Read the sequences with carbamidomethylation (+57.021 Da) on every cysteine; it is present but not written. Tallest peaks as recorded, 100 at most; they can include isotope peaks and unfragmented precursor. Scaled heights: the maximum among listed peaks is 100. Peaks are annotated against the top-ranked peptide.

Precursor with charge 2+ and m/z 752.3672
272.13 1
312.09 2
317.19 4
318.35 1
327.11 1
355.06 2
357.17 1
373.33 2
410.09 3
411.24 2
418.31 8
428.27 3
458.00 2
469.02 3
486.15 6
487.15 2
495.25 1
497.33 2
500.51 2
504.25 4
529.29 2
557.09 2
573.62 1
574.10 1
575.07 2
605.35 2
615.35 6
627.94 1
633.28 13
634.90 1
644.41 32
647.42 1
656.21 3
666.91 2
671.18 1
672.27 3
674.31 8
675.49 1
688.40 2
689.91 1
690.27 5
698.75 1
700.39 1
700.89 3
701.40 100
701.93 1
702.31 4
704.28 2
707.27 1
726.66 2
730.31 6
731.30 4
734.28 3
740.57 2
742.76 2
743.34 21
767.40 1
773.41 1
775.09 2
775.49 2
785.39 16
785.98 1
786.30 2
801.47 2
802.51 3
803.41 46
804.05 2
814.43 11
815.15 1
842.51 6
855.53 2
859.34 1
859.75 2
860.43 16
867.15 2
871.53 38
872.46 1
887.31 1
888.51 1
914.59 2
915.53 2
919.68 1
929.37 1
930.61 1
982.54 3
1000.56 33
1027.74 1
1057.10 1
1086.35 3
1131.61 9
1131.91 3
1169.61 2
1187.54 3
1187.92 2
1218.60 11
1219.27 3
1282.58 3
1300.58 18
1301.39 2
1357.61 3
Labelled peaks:
  317.19 y3
  373.33 b4
  418.31 y4
  486.15 b5-H2O
  487.15 b5-H2O 13C
  504.25 b5
  529.29 y5-H2O
  605.35 a6
  615.35 b6-H2O
  633.28 b6
  644.41 y6
  672.27 b7-H2O
  674.31 y13(2+)
  690.27 b7
  701.40 y7
  743.34 parent-H2O(2+)
  785.39 b8-H2O
  803.41 b8
  814.43 y8
  842.51 b9-H2O
  860.43 b9
  871.53 y9
  872.46 y9 13C
  982.54 y10-H2O
  1000.56 y10
  1131.61 y11
  1169.61 b12-H2O
  1187.54 b12
  1218.60 y12
  1282.58 b13-H2O
  1300.58 b13
  1301.39 b13 13C
  1357.61 b14
Ranking:
- GVESMEGLGPETLGK | 0.99
Modifications: none; Calculated monoisotopic mass: 1502.7287 Da; Mass error: -5.9 ppm; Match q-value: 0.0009; Taxon: Prymnesium parvum; Observed mass: 1502.720 Da; Termini: one end was not made by the enzyme; Residues the ladder does not order: G1-V2, P10-E11

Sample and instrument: Organism of origin: Prymnesium parvum. Experimental condition: strain: 12B1; material: lyophilized cell pellet; extract: tryptic peptides (urea/SDS lysate). Protein cleavage by trypsin. Peptides were fragmented with CID and the spectra were recorded on Orbitrap Fusion. Low-resolution MS/MS; allow 0.5 m/z on fragment masses.